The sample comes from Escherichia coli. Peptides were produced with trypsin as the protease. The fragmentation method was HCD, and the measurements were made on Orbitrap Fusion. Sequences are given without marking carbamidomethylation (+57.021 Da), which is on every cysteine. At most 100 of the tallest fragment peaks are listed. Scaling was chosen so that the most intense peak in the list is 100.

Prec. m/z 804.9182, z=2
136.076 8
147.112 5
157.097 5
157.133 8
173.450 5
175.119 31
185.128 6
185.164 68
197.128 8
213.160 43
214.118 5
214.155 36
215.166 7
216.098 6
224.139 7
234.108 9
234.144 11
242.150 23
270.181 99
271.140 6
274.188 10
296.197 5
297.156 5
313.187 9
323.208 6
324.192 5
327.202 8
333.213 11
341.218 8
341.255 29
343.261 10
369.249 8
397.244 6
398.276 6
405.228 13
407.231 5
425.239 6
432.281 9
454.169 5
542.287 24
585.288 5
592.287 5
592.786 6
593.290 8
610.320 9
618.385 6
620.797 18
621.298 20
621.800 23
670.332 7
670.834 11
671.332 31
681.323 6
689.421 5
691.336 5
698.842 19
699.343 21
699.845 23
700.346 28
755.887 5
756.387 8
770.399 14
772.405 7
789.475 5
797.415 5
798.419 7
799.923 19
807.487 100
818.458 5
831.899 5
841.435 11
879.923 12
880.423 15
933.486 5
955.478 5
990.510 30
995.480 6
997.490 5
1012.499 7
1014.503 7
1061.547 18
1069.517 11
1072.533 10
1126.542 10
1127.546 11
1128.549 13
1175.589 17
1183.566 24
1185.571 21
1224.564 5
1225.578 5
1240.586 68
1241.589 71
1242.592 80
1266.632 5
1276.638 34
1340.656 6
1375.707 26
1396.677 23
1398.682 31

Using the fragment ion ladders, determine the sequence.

The precursor appears at m/z 804.9182 with charge 2+; its neutral mass is 1607.822 Da.

The y ions, taken from the C-terminus, build up from water plus a proton (19.018):
y1 175.119: +156.101 = R
y2 274.188: +99.069 = V
y3 405.228: +131.040 = M
y4 542.287: +137.059 = H
y5 671.332: +129.045 = E
y6 770.399: +99.067 = V
y7 841.435: +71.036 = A
y8 955.478: +114.043 = N
y9 1012.499: +57.021 = G
y10 1069.517: +57.018 = G
y11 1126.542: +57.025 = G
y12 1183.566: +57.024 = G
y13 1240.586: +57.020 = G
y 1396.677: +156.091 = possibly R, or G + V
Final y -> MH+: 212.15 = possibly L/I + V

b ladder from the N-terminus, baseline proton = 1.007:
b2 213.160: +212.153 = possibly L/I + V
b3 270.181: +57.021 = G
b4 369.249: +99.068 = V

Together the steps give (212.153 Da)GVGGGGGNAVEHMVR, with each open stretch written as its mass.

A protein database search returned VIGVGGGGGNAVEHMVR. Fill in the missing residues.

VI weighs 212.152, for the gap of 212.153.
Its calculated mass is 1607.820 Da, and the precursor gives 1607.822.

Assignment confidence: near certain, 99%
Fragment matches:
y1 175.119
y2 274.188
y3 405.228
y4 542.287
y5 671.332
y6 770.399
y7 841.435
y8 955.478
y9 1012.499
y10 1069.517
y11 1126.542
y12 1183.566
y12^2 592.287
y13 1240.586
y13^2 620.797
y14^2 670.332
y15 1396.677
y15^2 698.842
b2 213.160
b3 270.181
b4 369.249
y9-NH3 995.480
a2 185.164
a4 341.255
internal-GVG 214.118
internal-GVGG 271.140
internal-IGVG 327.202
y12^2+i 592.786
y12^2+2i 593.290
y13^2+i 621.298
y13^2+2i 621.800
y14^2+i 670.834
y15^2+i 699.343
y15^2+2i 699.845
y15^2+3i 700.346
y11+i 1127.546
y11+2i 1128.549
y13+i 1241.589
y13+2i 1242.592